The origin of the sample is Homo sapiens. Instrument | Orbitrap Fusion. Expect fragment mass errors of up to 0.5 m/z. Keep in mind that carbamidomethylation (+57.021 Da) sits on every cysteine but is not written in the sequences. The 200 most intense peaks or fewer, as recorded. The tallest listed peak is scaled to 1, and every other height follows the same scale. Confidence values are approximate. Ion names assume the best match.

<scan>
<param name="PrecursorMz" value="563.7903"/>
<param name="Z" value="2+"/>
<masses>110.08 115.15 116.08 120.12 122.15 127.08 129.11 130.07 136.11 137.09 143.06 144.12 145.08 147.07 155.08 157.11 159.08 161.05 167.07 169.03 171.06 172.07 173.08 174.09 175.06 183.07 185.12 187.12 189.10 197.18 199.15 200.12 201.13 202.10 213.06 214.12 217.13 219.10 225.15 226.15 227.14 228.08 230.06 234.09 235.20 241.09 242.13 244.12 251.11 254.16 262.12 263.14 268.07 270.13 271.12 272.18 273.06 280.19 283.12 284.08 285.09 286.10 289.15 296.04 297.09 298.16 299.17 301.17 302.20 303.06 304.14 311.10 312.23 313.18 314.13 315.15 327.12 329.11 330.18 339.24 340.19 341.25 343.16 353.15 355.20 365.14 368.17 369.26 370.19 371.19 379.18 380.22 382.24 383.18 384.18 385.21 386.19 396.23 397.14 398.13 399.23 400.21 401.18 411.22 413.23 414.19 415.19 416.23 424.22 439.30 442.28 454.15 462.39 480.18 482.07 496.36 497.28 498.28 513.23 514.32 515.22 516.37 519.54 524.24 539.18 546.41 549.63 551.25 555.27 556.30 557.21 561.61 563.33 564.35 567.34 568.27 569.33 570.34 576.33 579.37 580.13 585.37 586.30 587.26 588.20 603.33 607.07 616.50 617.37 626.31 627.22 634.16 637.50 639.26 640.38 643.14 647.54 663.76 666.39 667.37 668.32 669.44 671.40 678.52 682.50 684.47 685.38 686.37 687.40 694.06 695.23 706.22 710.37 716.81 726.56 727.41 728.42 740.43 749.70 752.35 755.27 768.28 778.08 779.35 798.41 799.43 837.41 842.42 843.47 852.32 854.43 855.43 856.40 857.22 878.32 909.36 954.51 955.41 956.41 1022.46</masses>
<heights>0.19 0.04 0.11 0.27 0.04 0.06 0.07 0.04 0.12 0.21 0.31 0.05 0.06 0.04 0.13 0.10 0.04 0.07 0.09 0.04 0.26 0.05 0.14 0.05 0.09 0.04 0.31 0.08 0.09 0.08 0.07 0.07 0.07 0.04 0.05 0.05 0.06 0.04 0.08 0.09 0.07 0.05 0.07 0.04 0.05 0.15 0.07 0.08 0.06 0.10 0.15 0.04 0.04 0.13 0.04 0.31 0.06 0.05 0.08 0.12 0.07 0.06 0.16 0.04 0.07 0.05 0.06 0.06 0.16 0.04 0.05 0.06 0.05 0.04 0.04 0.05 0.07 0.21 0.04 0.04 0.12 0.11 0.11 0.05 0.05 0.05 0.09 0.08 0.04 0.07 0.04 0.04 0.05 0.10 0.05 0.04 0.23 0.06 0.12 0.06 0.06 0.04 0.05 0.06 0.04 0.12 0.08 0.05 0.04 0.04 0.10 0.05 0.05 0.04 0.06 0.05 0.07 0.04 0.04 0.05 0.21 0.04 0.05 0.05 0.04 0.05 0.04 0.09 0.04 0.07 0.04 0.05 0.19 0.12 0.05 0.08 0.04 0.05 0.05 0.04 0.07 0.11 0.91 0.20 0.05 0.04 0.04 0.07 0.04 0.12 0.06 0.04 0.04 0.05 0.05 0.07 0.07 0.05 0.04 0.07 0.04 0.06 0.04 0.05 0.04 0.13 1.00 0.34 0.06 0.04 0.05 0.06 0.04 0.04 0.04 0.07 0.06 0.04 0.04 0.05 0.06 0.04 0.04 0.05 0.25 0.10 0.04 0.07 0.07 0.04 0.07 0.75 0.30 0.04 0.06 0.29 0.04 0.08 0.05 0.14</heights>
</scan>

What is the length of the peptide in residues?
Length: 11 residues.

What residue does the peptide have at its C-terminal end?
R, that is, arginine.

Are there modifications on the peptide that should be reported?
Yes. To report: a heavy SILAC label on R11.

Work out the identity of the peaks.
a2 145.08
b2-H2O 155.08
y1-H2O 167.07
b2 173.08
y1 185.12
a3 244.12
b3-H2O or y2-H2O 254.16
y2 272.18
a4 301.17
b4-H2O 311.10
b4 329.11
y6^2 343.16
y3-H2O 368.17
y3 386.19
a5 414.19
b5-H2O 424.22
b5 442.28
y4 515.22
y4 M+1 516.37
y5-H2O 568.27
y5 586.30
y5 M+1 587.26
y6-H2O 667.37
y6 685.38
y6 M+1 686.37
y7 798.41
y7 M+1 799.43
y8 855.43
y8 M+1 856.40
y9 954.51

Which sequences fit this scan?
- GDVGLVAENSR(+10.01) (confident)

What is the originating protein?
DNA ligase 1 (LIG1, P18858), residues 377 to 387.

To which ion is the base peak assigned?
That's y6 at m/z 685.38, in other words the last 6 residues (VAENSR), charge 1+.

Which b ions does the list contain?
b2, b4 and b5.